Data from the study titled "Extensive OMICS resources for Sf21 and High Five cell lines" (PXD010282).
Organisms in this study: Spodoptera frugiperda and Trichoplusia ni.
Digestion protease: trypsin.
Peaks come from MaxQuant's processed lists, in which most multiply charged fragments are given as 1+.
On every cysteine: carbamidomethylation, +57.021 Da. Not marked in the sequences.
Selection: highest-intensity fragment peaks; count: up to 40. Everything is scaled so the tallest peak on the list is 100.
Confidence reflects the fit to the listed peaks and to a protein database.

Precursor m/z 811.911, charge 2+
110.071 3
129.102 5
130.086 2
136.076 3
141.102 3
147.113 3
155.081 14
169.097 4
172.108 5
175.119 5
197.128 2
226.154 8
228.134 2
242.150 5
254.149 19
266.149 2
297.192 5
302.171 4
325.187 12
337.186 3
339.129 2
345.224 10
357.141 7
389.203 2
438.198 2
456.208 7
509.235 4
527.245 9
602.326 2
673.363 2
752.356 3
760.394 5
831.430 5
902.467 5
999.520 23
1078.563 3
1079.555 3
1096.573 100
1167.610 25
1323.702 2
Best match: SDPGVAPPAASAAADVAR (0.99)
Theoretical neutral mass: 1621.8060 Da | Matched intensity: 85% | Bonds covered: 12 of 17 | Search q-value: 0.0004 | Protein's organism: Spodoptera frugiperda | Residues whose order the peaks leave open: S1-P3, A13-D15, V16-A17
Matched peaks: 175.119 (y1); 345.224 (y3); 602.326 (y6); 673.363 (y7); 760.394 (y8); 831.430 (y9); 902.467 (y10); 999.520 (y11); 1096.573 (y12); 1167.610 (y13); 1323.702 (y15); 357.141 (b4); 456.208 (b5); 527.245 (b6); 1078.563 (y12-H2O); 1079.555 (y12-NH3); 339.129 (b4-H2O); 438.198 (b5-H2O); 509.235 (b6-H2O); 141.102 (int AP-CO); 155.081 (int PG); 169.097 (int AP); 228.134 (int GVA); 254.149 (int PGV); 266.149 (int APP); 325.187 (int PGVA); 337.186 (int APPA)